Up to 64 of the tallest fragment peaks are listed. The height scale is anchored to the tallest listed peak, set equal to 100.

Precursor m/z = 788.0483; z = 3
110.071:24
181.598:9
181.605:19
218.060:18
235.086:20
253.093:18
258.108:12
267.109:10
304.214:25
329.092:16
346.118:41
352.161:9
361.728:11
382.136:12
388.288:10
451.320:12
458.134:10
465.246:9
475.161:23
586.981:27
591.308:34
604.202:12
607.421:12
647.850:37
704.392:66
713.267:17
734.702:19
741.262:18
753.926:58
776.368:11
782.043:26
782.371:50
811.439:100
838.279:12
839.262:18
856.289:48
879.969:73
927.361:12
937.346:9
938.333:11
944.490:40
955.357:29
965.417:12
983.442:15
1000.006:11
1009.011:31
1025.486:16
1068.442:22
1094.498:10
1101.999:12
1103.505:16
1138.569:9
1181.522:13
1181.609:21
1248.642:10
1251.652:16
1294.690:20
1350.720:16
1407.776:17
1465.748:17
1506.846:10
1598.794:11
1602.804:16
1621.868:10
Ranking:
1) C(cam)GQEEHDVLLSNEEDRK(tmtpro) [99%]
PTMs: carbamidomethylation on C1 and a TMTpro tag on K17
Formula: C90[13C]7H157N27[15N]2O37S
Calculated mass: 2361.1191 Da
Precursor mass error: +1.7 ppm
Matched intensity: 80%
Backbone bonds with an ion: 13 of 16
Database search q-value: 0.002
Source protein: Testin (Tes, Q921W7)
Residues: 46-62
Organism: Mus musculus
Order not fixed by the main ion series: S11-E14
Annotation: 451.320 (y1), 607.421 (y2), 304.214 (y2++), 361.728 (y3++), 1181.609 (y7), 591.308 (y7++), 1294.690 (y8), 647.850 (y8++), 1407.776 (y9), 704.392 (y9++), 1506.846 (y10), 753.926 (y10++), 1621.868 (y11), 811.439 (y11++), 879.969 (y12++), 944.490 (y13++), 1009.011 (y14++), 734.702 (y16+++), 218.060 (b2), 346.118 (b3), 475.161 (b4), 604.202 (b5), 741.262 (b6), 856.289 (b7), 955.357 (b8), 1068.442 (b9), 1181.522 (b10), 1000.006 (y14-H2O++), 329.092 (b3-NH3), 458.134 (b4-NH3), 838.279 (b7-H2O), 839.262 (b7-NH3), 937.346 (b8-H2O), 938.333 (b8-NH3), 713.267 (a6), 927.361 (a8), 782.043 (precursor-H2O+++), 782.371 (precursor-NH3+++), 253.093 (int. HD), 258.108 (int. QE), 267.109 (int. EH), 352.161 (int. HDV), 382.136 (int. EHD), 465.246 (int. HDVL), 110.071 (H immonium)

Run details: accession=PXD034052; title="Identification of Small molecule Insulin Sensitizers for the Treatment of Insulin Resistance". Sample: Mus musculus. The sample: multiplex: pooled TMTpro-16plex channels of mixed experimental conditions. The protease here was trypsin. Fragment spectra were generated by HCD and measured on Orbitrap Eclipse.